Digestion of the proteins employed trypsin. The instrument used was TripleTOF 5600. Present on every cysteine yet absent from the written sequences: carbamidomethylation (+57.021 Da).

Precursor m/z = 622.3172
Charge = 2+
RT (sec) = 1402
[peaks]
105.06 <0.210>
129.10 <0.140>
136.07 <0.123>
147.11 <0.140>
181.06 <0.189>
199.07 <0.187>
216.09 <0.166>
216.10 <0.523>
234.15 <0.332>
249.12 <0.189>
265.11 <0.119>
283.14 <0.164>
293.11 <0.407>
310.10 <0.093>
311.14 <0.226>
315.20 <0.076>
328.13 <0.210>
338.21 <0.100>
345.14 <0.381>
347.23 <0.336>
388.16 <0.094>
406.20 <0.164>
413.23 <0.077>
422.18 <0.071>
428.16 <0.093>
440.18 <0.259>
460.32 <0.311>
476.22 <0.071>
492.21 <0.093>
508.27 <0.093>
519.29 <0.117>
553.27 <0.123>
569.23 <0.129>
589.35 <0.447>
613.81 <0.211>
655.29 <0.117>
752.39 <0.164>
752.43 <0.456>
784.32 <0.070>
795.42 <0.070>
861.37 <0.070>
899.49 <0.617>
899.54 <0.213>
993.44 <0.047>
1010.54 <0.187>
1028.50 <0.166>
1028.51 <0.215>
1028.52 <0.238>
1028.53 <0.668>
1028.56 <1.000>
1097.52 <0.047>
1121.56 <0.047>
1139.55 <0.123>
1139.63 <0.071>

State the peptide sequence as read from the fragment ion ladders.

The precursor ion (m/z 622.3172, charge 2+) has a neutral mass of 1242.620 Da.

y ions in order from the C-terminus, measured from water plus a proton (19.018):
y2 234.15: +215.13 = a gap consistent with K + S
y3 347.23: +113.08 = L/I
y4 460.32: +113.09 = L/I
y5 589.35: +129.03 = E
y6 752.43: +163.08 = Y
y7 899.49: +147.06 = F
y8 1028.53: +129.04 = E
Last y ion to MH+: 215.10 = a gap consistent with N + T, or Q + S

b series, read from the N-terminus, starting from a proton (1.007):
b2 216.10: +215.09 = a gap consistent with N + T, or Q + S
b3 345.14: +129.04 = E
b4 492.21: +147.07 = F
b6 784.32: +292.11 = a gap consistent with E + Y
b 1097.52: +313.20 = unidentified residues
From: last b ion; to: whole peptide (MH+ - H2O); difference: 128.10 = K

The complement of y 234.15 lies 87.04 from b 1097.52: S

That gives [gap 215.09]EFYELLSK; these steps do not settle the rest. I and L are not distinguished.

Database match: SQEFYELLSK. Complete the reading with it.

Gap 215.09 -> SQ (215.091)
The whole peptide comes to 1242.613 Da, against 1242.620 measured.

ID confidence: firm, 99%
Labelled peaks: [(136.07, "immonium Y"), (199.07, "b2-NH3"), (216.10, "b2"), (234.15, "y2"), (345.14, "b3"), (347.23, "y3"), (406.20, "int(YEL)"), (460.32, "y4"), (492.21, "b4"), (519.29, "int(YELL)"), (553.27, "int(FYEL)"), (569.23, "int(EFYE)"), (589.35, "y5"), (613.81, "prec-NH3^2+"), (752.43, "y6"), (784.32, "b6"), (899.49, "y7"), (993.44, "b8-NH3"), (1028.53, "y8"), (1097.52, "b9"), (1139.55, "y9-NH3")]